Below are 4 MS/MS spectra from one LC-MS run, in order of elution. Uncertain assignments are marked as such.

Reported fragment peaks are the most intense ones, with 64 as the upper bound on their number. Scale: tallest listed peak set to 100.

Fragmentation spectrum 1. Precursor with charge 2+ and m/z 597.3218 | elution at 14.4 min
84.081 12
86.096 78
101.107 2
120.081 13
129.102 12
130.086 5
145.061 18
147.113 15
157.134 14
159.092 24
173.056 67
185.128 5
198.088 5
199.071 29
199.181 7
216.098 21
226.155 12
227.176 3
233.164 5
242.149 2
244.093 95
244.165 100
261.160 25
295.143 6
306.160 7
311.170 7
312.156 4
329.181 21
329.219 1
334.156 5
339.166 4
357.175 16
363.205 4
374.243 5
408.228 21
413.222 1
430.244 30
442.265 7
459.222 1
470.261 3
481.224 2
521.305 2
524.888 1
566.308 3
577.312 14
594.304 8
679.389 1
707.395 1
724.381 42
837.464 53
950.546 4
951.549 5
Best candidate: N(deam)GAILFFWPK
Posterior probability: 99%
Other contenders: none close
Calculated monoisotopic mass: 1192.6281 Da; Explained intensity: 93%; Organism: Helicobacter pylori; Measured neutral mass: 1192.629 Da
Assigned peaks: 244.165 [y2] | 244.093 [b3] | 86.096 [Imm-L/I] | 173.056 [b2] | 837.464 [y6] | 724.381 [y5] | 430.244 [y3] | 261.160 [internal LF] | 159.092 [Imm-W] | 216.098 [a3] | 329.181 [a4] | 408.228 [internal LFF] | 145.061 [a2] | 357.175 [b4] | 147.113 [y1] | 577.312 [y4] | 157.134 [internal AI-CO] | 120.081 [Imm-F] | 84.081 [Imm-K-NH3] | 129.102 [y1-H2O] | 226.155 [y2-H2O] | 594.304 [internal LFFW] | 306.160 [internal FW-CO] | 442.265 [a5] | 199.181 [internal IL-CO] | 295.143 [internal FF] | 185.128 [internal AI] | 334.156 [internal FW] | 374.243 [internal ILF] | 130.086 [y1-NH3] | 233.164 [internal LF-CO] | 950.546 [y7] | 339.166 [b4-H2O] | 227.176 [internal IL] | 470.261 [b5] | 101.107 [Imm-K] | 242.149 [internal GAI] | 481.224 [internal FFW] | 413.222 [y3-NH3]

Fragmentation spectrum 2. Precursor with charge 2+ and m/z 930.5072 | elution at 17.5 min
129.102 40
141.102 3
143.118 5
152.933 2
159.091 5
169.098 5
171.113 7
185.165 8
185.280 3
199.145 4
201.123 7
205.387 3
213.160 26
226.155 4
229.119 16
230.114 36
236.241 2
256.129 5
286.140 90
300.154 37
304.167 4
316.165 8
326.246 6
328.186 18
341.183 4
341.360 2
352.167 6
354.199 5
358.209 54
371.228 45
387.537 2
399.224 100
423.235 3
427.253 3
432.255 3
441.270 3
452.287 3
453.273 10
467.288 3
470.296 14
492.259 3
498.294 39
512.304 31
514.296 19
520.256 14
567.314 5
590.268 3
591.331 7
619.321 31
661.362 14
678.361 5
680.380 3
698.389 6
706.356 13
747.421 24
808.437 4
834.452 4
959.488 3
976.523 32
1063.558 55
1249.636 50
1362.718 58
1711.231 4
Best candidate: VADLVLWSPAFFGVKPN
Posterior probability: 99%
Other contenders: none close
Calculated monoisotopic mass: 1858.9982 Da; Explained intensity: 81%; Organism: Helicobacter pylori; Measured neutral mass: 1859.000 Da
Assigned peaks: 399.224 [b4] | 286.140 [b3] | 1362.718 [y12] | 1063.558 [y10] | 358.209 [y3] | 1249.636 [y11] | 371.228 [a4] | 498.294 [b5] | 300.154 [internal ADL] | 230.114 [y2] | 976.523 [y9] | 619.321 [internal PAFFGV] | 213.160 [internal LV] | 514.296 [y5] | 328.186 [internal DLV] | 229.119 [internal DL] | 520.256 [internal PAFFG] | 661.362 [y6] | 470.296 [a5] | 316.165 [internal PAF] | 185.165 [internal LV-CO] | 201.123 [internal DL-CO] | 171.113 [b2] | 326.246 [internal LVL] | 352.167 [internal FFG] | 169.098 [internal PA] | 143.118 [a2] | 159.091 [Imm-W] | 256.129 [internal SPA] | 808.437 [y7] | 341.183 [y3-NH3] | 304.167 [internal FGV] | 226.155 [internal KP] | 141.102 [internal PA-CO] | 441.270 [internal DLVL]

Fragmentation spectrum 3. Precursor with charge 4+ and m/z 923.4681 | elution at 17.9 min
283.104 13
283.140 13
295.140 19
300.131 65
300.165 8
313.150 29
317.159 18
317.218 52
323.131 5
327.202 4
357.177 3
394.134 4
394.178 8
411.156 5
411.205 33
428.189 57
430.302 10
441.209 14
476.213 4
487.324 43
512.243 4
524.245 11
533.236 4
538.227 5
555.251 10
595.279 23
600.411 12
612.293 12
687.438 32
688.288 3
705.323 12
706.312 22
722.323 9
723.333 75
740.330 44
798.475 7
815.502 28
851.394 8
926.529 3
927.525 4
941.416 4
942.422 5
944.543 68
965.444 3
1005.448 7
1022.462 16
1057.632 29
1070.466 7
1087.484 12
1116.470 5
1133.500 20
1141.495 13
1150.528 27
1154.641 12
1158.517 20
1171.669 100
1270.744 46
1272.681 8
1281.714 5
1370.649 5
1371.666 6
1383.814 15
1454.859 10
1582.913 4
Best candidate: unidentified
Measured neutral mass: 3689.843 Da

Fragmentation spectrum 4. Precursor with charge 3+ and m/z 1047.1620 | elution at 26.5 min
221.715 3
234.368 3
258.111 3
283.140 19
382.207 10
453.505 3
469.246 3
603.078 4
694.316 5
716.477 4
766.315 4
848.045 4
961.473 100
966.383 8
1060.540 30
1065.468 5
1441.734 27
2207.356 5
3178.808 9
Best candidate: NPEN(deam)YFAEVEQAAFSPANVVPGIGYSPDR
Posterior probability: 50%
Other contenders: N(deam)PENYFAEVEQAAFSPANVVPGIGYSPDR, 35%; none of these, 15%
The peaks do not settle the modification site.
Organism: Helicobacter pylori; Measured neutral mass: 3138.464 Da
Assigned peaks (best match): 961.473 [y9] | 1060.540 [y10] | 1441.734 [y14] | 283.140 [internal PAN] | 382.207 [internal PANV] | 966.383 [b8] | 694.316 [y6] | 766.315 [b6]

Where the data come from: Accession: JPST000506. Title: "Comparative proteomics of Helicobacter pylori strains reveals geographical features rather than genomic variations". Peptides were produced with trypsin as the protease.